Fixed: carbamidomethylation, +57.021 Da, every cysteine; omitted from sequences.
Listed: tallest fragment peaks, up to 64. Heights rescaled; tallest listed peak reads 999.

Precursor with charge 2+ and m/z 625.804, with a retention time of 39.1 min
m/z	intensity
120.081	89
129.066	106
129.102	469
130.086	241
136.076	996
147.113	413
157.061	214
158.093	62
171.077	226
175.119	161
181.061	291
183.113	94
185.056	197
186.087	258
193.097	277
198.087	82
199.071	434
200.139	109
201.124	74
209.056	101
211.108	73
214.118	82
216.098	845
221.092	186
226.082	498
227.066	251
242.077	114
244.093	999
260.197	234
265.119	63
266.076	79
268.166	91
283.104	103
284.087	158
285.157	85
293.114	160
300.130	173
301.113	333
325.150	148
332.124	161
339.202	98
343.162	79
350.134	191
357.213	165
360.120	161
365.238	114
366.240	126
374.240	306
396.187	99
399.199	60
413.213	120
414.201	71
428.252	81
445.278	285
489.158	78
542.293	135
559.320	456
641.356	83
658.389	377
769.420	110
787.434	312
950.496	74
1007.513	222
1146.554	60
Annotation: 147.113 -> y1+ +K, 260.197 -> y2+ +L, 374.240 -> y3+ +N, 445.278 -> y4+ +A, 559.320 -> y5+ +N, 658.389 -> y6+ +V, 787.434 -> y7+ +E, 950.496 -> y8+ +Y, 1007.513 -> y9+ +G, 244.093 -> b2+ +NE, 301.113 -> b3+ +G, 129.102 -> y1-H2O+, 130.086 -> y1-NH3+, 357.213 -> y3-NH3+, 428.252 -> y4-NH3+, 542.293 -> y5-NH3+, 641.356 -> y6-NH3+, 769.420 -> y7-H2O+, 226.082 -> b2-H2O+, 227.066 -> b2-NH3+, 283.104 -> b3-H2O+, 284.087 -> b3-NH3+, 216.098 -> a2+, 158.093 -> int(NA-CO), 186.087 -> int(NA), 193.097 -> int(GY-CO), 214.118 -> int(VN), 221.092 -> int(GY), 265.119 -> int(YE-CO), 285.157 -> int(VNA), 293.114 -> int(YE), 300.130 -> int(NAN), 325.150 -> int(EVN-H2O), 332.124 -> int(EGY-H2O), 343.162 -> int(EVN), 350.134 -> int(EGY), 399.199 -> int(VNAN), 413.213 -> int(NANL), 414.201 -> int(EVNA), 136.076 -> Imm-Y
Peptide call: NEGYEVNANLK (99%)
PTMs: none
Molecular formula: C53H83N15O20
Calculated monoisotopic mass: 1249.5939 Da
Explained intensity: 76%
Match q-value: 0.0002
Protein: Cobalt chelatase (cbiK, Q73JB9)
Residues: 216-226
Organism: Treponema denticola
Measured neutral mass: 1249.593 Da

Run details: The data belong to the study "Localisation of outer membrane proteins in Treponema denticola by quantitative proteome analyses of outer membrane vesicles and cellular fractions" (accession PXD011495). Sample from Treponema denticola ATCC 35405. Conditions of this sample: strain: ATCC 35405. Protein cleavage by trypsin. Instrument | Q Exactive.